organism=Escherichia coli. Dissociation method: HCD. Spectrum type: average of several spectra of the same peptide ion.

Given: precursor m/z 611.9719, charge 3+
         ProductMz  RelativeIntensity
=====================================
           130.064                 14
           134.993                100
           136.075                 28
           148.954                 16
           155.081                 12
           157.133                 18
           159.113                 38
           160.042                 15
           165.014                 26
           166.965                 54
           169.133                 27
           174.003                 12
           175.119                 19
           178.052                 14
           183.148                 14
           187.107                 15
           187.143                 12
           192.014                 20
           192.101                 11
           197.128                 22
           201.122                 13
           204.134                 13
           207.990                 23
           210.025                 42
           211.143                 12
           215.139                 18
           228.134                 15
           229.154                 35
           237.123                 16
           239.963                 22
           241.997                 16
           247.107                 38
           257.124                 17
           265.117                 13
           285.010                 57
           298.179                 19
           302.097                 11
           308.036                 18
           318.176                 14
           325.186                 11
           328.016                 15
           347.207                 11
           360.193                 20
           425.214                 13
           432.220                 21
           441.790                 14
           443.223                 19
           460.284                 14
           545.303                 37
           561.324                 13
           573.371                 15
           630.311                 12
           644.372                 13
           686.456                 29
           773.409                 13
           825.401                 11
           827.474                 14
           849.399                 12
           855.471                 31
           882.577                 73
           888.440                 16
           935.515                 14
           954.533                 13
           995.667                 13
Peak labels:
204.134  y2 +GK
318.176  y3 +N
432.220  y4 +N
545.303  y5 +L
644.372  y6 +V
773.409  y7 +E
888.440  y8 +D
187.107  b2 +SV
443.223  b5 +ANA
425.214  b5-H2O
159.113  a2
First choice: SVANAIIAAC(diox)DEVLNNGK, 99%
Modifications: dioxidation on C10 | Molecular formula: C75H128N22O29S | Source protein: Aspartate ammonia-lyase (aspA, P0AC38) | Residues: 71-88 | Organism: Escherichia coli